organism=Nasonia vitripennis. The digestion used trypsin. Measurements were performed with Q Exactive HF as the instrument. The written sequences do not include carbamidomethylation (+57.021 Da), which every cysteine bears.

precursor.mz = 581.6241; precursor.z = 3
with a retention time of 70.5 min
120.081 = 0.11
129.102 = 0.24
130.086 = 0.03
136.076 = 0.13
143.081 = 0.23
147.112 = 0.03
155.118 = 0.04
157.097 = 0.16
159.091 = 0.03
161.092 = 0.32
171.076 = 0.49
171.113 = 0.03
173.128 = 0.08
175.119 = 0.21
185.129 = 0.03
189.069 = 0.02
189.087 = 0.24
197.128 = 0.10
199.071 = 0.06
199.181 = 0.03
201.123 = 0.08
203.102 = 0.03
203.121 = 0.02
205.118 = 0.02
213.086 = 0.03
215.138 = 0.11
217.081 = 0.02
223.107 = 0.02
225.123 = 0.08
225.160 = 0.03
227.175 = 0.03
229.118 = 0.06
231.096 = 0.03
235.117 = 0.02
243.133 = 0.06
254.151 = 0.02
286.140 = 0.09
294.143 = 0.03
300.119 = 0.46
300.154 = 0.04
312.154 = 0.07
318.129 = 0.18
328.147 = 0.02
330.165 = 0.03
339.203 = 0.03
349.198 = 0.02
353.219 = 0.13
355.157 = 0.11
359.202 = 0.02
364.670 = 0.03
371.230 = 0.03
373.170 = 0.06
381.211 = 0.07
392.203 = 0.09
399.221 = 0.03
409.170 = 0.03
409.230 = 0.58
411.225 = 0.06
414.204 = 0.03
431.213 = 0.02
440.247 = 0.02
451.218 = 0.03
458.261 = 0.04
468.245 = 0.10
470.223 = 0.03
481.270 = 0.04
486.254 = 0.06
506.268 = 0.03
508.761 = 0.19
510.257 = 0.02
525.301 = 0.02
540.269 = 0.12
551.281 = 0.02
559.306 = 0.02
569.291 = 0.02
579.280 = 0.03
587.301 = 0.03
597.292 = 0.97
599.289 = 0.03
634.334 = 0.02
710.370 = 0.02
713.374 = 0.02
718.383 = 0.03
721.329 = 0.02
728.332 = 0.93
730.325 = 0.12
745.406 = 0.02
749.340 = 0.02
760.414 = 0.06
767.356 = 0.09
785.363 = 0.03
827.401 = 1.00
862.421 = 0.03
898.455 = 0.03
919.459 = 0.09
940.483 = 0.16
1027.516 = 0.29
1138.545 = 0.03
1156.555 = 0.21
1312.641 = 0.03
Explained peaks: 175.119 = y1; 409.230 = y3; 205.118 = y3(2+); 540.269 = y4; 597.292 = y5; 728.332 = y6; 364.670 = y6(2+); 827.401 = y7; 414.204 = y7(2+); 940.483 = y8; 1027.516 = y9; 1156.555 = y10; 1312.641 = y12; 713.374 = y13(2+); 189.087 = b2; 318.129 = b3; 431.213 = b4; 587.301 = b6; 392.203 = y3-NH3; 1138.545 = y10-H2O; 171.076 = b2-H2O; 300.119 = b3-H2O; 470.223 = b5-H2O; 569.291 = b6-H2O; 785.363 = b8-H2O; 898.455 = b9-H2O; 161.092 = a2; 559.306 = a6; 129.102 = int(GV-CO); 157.097 = int(GV); 171.113 = int(LG); 173.128 = int(SI-CO); 189.069 = int(MG); 199.071 = int(ES-H2O); 201.123 = int(SI); 203.102 = int(TE-CO); 213.086 = int(TE-H2O); 215.138 = int(EL-CO); 217.081 = int(ES); 225.123 = int(EL-H2O); 229.118 = int(VE); 231.096 = int(TE); 235.117 = int(PH); 243.133 = int(EL); 286.140 = int(GVE); 300.154 = int(ELG); 312.154 = int(ESI-H2O); 330.165 = int(ESI); 373.170 = int(GVES); 399.221 = int(ELGV)
Peptide candidates:
- STELGVESIVMGMPHR (99%)
PTMs: none
Elemental formula: C73H123N21O24S2
Calculated mass: 1741.8491 Da
Mass error: +0.8 ppm
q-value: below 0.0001
Measured neutral mass: 1741.850 Da
Order not shown by the fragments: S1-T2, G5-V6, P14-H15